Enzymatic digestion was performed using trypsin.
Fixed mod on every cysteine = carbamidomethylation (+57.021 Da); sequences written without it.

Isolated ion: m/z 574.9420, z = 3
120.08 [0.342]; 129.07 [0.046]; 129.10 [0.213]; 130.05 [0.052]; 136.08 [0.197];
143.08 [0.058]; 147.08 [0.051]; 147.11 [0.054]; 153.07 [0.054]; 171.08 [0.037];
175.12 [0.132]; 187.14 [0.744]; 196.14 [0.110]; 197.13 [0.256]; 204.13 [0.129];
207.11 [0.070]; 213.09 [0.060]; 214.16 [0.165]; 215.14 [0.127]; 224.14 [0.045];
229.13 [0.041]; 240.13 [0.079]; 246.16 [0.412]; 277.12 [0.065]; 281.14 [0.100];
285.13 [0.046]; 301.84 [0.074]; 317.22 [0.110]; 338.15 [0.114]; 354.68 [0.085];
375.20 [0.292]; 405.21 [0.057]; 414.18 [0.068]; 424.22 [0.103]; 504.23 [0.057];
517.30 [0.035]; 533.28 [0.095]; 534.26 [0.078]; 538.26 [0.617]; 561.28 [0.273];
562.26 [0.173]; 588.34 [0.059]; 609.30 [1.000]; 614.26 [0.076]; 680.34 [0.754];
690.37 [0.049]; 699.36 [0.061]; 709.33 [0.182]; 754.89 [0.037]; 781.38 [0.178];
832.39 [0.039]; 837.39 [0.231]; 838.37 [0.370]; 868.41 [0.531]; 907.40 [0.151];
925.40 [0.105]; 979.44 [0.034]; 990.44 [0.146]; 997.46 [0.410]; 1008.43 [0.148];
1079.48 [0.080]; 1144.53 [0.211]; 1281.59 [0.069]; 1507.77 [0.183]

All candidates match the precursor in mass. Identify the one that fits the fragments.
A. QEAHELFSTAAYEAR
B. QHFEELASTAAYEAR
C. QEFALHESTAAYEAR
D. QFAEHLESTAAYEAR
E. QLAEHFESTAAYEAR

E, QLAEHFESTAAYEAR. The matched b and y ions number 9 for A, 8 for B, 9 for C, 9 for D and 11 for E.

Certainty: 99%
Matched peaks: 175.12 is y1, 246.16 is y2, 375.20 is y3, 538.26 is y4, 609.30 is y5, 680.34 is y6, 781.38 is y7, 868.41 is y8, 997.46 is y9, 1144.53 is y10, 1281.59 is y11, 229.13 is y2-NH3, 224.14 is b2-H2O, 424.22 is b4-H2O, 561.28 is b5-H2O, 562.26 is b5-NH3, 281.14 is b5-H2O 2+, 709.33 is b6-NH3, 354.68 is b6-H2O 2+, 837.39 is b7-H2O, 838.37 is b7-NH3, 925.40 is b8-NH3, 214.16 is a2, 143.08 is internal AA, 277.12 is internal FE, 285.13 is internal HF, 338.15 is internal AEH, 414.18 is internal EHF, 136.08 is immonium Y